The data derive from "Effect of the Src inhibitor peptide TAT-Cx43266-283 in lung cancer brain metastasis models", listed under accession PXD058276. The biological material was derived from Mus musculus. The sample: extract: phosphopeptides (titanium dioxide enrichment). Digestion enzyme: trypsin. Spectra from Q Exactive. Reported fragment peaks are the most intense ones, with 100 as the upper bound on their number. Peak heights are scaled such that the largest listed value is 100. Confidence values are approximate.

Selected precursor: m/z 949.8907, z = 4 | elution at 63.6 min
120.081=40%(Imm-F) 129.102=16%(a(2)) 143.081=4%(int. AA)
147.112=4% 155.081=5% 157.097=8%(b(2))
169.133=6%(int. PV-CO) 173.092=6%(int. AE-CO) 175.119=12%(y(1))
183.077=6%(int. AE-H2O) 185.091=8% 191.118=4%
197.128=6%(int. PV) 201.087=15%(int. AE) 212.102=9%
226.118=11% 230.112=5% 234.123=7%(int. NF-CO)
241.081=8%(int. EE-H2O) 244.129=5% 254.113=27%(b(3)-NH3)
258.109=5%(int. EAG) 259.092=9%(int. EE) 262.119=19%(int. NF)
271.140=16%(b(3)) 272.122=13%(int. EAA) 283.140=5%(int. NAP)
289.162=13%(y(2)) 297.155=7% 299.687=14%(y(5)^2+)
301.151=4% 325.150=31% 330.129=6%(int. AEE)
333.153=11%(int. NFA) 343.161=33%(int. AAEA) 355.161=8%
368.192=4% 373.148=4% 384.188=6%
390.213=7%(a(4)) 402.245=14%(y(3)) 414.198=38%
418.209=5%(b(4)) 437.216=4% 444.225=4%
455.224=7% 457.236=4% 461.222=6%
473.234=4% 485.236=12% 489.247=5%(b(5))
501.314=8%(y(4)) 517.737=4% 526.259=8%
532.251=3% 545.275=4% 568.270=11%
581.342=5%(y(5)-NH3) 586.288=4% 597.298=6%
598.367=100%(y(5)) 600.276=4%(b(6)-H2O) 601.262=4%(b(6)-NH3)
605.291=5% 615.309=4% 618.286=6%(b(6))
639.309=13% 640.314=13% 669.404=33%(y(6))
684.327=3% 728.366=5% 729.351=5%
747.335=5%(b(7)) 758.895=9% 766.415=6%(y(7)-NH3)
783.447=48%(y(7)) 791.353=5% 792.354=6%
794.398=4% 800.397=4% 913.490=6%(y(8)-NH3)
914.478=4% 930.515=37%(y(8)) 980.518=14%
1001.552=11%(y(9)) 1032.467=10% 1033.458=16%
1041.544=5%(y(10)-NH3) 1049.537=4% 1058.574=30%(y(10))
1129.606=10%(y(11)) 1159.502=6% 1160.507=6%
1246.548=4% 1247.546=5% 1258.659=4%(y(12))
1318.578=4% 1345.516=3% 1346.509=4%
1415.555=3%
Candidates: {"GVNFAEEPMRS(+79.97)DS(+79.97)ENGEEEEAAEAGAFNAPVINR": "very strong, 99%"}
Mods: phosphorylation on S11 and phosphorylation on S13
Chemical formula: C151H232N44O65P2S
Theoretical neutral mass: 3795.5397 Da
Error: -1.6 ppm
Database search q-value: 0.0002
Source protein: cAMP-dependent protein kinase type II-beta regulatory subunit (Prkar2b, P31324)
Position in protein: 73-106
Species: Mus musculus
Order taken from the database: G1-V2, P8-A22